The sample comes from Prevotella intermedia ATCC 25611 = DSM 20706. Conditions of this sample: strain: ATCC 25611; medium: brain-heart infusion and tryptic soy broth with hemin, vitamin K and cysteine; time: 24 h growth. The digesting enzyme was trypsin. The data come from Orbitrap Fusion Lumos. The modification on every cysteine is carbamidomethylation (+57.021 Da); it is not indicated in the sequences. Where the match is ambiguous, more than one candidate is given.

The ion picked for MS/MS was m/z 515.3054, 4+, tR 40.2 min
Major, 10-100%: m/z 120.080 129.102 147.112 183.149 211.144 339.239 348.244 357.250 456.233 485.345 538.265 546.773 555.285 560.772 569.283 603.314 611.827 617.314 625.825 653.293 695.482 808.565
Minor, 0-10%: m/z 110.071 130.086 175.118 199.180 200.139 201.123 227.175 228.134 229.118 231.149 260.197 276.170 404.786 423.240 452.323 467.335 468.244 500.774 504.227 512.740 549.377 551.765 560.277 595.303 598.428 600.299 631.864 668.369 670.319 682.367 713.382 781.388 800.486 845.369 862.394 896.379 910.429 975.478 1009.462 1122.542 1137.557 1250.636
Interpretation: KFFDDKENLIIPIKPLK - 99%
Calculated mass: 2057.1925 Da | Intensity explained: 74% | Bonds covered: 15 of 16 | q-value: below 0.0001 | Neutral mass: 2057.192 Da
Annotation: y1 +K 147.112, y2 +L 260.197, y3 +P 357.250, y4 +K 485.345, y5 +I 598.428, y6 +P 695.482, y6 2+ 348.244, y7 +I 808.565, y7 2+ 404.786, b2 +KF 276.170, b3 +F 423.240, b4 +D 538.265, b5 +D 653.293, b6 +K 781.388, b7 +E 910.429, b8 2+ +N 512.740, b9 +L 1137.557, b9 2+ 569.283, b10 +I 1250.636, b10 2+ 625.825, b11 2+ +I 682.367, y1-H2O 129.102, y1-NH3 130.086, y3-H2O 339.239, y4-H2O 467.335, b8-NH3 2+ 504.227, b9-H2O 2+ 560.277, b9-NH3 2+ 560.772, b10-NH3 2+ 617.314, internal IP-CO 183.149, internal LI-CO 199.180, internal NL-CO 200.139, internal IP 211.144, internal LI 227.175, internal NL 228.134, internal IPIK 452.323, internal PIKPL 549.377, immonium F 120.080